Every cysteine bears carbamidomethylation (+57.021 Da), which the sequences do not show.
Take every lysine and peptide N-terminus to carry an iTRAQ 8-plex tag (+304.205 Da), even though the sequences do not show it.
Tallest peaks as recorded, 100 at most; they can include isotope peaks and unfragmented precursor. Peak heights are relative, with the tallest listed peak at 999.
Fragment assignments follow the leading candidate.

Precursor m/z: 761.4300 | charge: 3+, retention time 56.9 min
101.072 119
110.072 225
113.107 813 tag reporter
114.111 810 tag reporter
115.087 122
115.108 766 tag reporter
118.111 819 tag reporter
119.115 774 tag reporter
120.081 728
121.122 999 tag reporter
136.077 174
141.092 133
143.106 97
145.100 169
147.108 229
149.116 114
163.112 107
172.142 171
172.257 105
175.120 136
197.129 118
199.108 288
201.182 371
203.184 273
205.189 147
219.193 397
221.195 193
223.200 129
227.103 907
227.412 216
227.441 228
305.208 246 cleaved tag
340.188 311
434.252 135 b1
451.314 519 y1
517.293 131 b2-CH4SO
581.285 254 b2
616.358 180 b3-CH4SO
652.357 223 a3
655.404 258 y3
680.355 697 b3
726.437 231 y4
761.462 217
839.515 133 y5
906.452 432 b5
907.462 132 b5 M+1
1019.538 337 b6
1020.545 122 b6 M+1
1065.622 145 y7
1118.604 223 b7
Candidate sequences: {"EM(ox)VPELVVPELAGFK": 0.99}
Modifications: oxidation on M2 | Formula: C91[13C]14H172N22[15N]2O29S | Bonds covered: 11 of 14 | Precursor neutral mass: 2281.268 Da | Residues the ladder does not order: P4-E5, P9-E10, G13-F14

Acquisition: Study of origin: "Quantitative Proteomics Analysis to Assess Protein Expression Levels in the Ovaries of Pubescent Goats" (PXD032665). The sample was taken from Capra hircus. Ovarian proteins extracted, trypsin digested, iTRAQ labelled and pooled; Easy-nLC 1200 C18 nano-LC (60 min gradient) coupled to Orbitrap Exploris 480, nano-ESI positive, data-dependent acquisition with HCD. Sample conditions: strain: Anhui white goat; material: ovary; itraq mix: prepubertal and pubertal ovaries. Proteins were cut into peptides with trypsin.